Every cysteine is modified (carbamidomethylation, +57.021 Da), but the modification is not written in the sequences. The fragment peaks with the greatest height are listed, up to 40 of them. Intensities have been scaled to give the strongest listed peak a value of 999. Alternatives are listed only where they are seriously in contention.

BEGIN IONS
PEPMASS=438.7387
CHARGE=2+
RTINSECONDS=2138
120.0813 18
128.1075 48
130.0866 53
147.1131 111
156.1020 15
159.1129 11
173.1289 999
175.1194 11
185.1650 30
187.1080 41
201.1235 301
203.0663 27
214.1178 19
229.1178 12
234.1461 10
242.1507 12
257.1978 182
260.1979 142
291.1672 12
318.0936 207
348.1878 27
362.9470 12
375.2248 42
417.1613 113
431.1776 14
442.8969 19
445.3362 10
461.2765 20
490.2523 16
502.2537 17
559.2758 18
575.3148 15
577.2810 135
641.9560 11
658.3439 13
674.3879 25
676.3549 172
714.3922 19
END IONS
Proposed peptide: SLVSDDLK
Reliability: 0.99
Competing matches: nothing close
Mods: none
Elemental formula: C37H65N9O15
Monoisotopic mass: 875.4600 Da
Precursor error: +3.2 ppm
Explained intensity: 83%
Neutral mass: 875.463 Da
Residues the ladder does not order: S1-L2
Ions assigned: 130.09 is y1-NH3, 147.11 is y1, 159.11 is int VS-CO, 173.13 is a2, 187.11 is int VS, 201.12 is b2, 203.07 is int SD, 229.12 is int DL, 260.20 is y2, 318.09 is int SDD, 375.22 is y3, 417.16 is int VSDD, 431.18 is int SDDL, 490.25 is y4, 502.25 is b5, 559.28 is y5-H2O, 577.28 is y5, 658.34 is y6-H2O, 676.35 is y6

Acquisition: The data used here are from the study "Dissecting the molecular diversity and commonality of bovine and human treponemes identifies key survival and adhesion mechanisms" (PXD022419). Conditions of this sample: material: cell pellet. The proteins underwent trypsin digestion. The measurements were made on Q Exactive.